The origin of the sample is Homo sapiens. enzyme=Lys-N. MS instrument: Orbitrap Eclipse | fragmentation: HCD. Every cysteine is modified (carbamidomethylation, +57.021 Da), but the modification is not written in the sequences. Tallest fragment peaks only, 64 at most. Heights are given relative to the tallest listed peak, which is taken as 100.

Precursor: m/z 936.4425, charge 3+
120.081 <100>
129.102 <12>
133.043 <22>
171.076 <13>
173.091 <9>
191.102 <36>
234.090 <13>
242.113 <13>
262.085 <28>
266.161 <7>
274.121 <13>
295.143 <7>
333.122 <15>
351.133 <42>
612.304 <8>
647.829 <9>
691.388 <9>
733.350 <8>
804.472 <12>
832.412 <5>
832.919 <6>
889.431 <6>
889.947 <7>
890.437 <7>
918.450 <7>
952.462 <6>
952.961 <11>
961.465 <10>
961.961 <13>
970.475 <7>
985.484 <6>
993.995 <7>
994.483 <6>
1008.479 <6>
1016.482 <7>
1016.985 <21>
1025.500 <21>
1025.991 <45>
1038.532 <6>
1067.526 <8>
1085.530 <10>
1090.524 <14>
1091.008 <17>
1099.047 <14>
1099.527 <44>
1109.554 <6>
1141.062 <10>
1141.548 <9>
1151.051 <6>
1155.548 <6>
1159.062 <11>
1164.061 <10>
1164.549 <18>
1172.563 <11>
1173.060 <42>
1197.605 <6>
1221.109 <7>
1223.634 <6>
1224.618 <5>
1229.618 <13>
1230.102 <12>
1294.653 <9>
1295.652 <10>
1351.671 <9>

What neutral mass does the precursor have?
2806.306 Da, from (m/z − 1.00728) × 3.

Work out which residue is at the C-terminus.
That is alanine (A).

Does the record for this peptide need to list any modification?
Yes, it has oxidation on M10.

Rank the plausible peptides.
KHTGPGILSM[+15.9949]ANAGPNTNGSQFFICTA, probability 99%

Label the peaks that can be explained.
120.081 imm F
133.043 imm C(cam)
173.091 y2-H2O
191.102 y2
234.090 int(CT-CO)
262.085 int(CT)
266.161 b2
274.121 int(IC)
295.143 int(FF)
333.122 y3-H2O
351.133 y3
612.304 b12^2+
647.829 b13^2+
691.388 b7
804.472 b8
832.412 b17^2+
832.919 b17^2+ iso1
889.431 b18^2+
952.462 b20-H2O^2+
952.961 b20-NH3^2+
961.465 b20^2+
961.961 b20^2+ iso1
1016.482 b21-H2O^2+
1016.985 b21-NH3^2+
1025.500 b21^2+
1038.532 b10
1090.524 b22-NH3^2+
1099.047 b22^2+
1164.061 b23-NH3^2+
1172.563 b23^2+
1223.634 b12
1294.653 b13
1295.652 b13 iso1
1351.671 b14

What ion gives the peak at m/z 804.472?
Ion: b8. m/z: 804.472. Corresponds to the first 8 residues (KHTGPGIL), charge 1+.

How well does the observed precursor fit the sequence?
The calculated m/z equals 936.4462; accordingly, the error equals -3.9 ppm.

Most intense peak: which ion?
That's imm F at m/z 120.081, in other words the immonium ion of phenylalanine.